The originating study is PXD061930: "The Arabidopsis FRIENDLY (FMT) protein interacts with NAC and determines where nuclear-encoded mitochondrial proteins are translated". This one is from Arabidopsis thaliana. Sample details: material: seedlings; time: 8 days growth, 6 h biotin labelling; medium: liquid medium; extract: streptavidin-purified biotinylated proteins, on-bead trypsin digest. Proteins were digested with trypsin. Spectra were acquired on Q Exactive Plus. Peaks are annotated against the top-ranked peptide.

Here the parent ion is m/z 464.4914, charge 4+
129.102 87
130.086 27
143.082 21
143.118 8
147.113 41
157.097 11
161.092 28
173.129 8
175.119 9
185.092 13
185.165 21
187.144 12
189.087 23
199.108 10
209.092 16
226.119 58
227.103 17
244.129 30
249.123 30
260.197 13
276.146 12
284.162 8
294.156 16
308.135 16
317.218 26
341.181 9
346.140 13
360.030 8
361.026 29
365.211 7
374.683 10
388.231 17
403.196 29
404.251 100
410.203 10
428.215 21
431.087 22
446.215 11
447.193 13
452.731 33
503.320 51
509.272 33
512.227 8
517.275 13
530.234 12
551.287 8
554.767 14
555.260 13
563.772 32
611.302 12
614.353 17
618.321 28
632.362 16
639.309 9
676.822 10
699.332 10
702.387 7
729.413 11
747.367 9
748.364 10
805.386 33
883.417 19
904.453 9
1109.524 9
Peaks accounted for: [(129.102, "y1-18"), (130.086, "y1-17"), (147.113, "y1"), (157.097, "internal-PS-28"), (185.092, "internal-PS"), (199.108, "internal-TP"), (226.119, "b2-18"), (227.103, "b2-17"), (244.129, "b2"), (260.197, "y2"), (317.218, "y3"), (341.181, "b3"), (365.211, "y7^2+"), (404.251, "y4"), (410.203, "b4-18"), (428.215, "b4"), (503.320, "y5"), (554.767, "b10-18^2+"), (555.260, "b10-17^2+"), (563.772, "b10^2+"), (614.353, "y6-18"), (632.362, "y6"), (676.822, "b12^2+"), (699.332, "internal-PQDKET"), (729.413, "y7")]
Top candidate: DKPSPQDKETPEVSGLK
Certainty: 0.99
Mods: none; Molecular formula: C79H131N21O30; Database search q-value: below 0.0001; Neutral mass: 1853.936 Da; Order not fixed by the main ion series: D1-K2, P5-T10
Another precursor seems to contribute: QHTYIETENVR (3+, m/z 463.90): y1 175.119, y3 388.231, y4 517.275, b4 530.234, y5 618.321, y6 747.367